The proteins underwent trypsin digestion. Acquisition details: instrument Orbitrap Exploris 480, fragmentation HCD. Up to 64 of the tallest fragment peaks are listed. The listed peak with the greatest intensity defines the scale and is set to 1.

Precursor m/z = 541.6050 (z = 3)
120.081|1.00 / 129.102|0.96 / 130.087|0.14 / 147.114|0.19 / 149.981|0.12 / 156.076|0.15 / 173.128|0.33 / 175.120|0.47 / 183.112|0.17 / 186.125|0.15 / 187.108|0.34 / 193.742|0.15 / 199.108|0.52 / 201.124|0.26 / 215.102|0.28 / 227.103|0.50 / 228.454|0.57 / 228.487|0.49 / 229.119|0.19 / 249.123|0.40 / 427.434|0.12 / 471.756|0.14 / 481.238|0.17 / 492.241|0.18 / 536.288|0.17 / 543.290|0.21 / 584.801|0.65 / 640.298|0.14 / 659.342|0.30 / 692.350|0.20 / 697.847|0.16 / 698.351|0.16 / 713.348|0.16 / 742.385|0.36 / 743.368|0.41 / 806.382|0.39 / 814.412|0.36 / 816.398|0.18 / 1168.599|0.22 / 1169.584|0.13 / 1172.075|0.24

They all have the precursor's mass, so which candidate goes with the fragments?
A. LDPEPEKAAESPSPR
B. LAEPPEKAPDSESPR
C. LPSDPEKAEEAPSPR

LDPEPEKAAESPSPR (A). Matched b and y ion counts: 9 for A, 1 for B and 1 for C.

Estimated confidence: 99%
Fragment ions: {"175.120": "y1", "201.124": "a2", "229.119": "b2", "471.756": "y9++", "543.290": "y5", "584.801": "y11++", "697.847": "y13++", "698.351": "y13++ 13C", "743.368": "y7", "814.412": "y8", "1168.599": "y11"}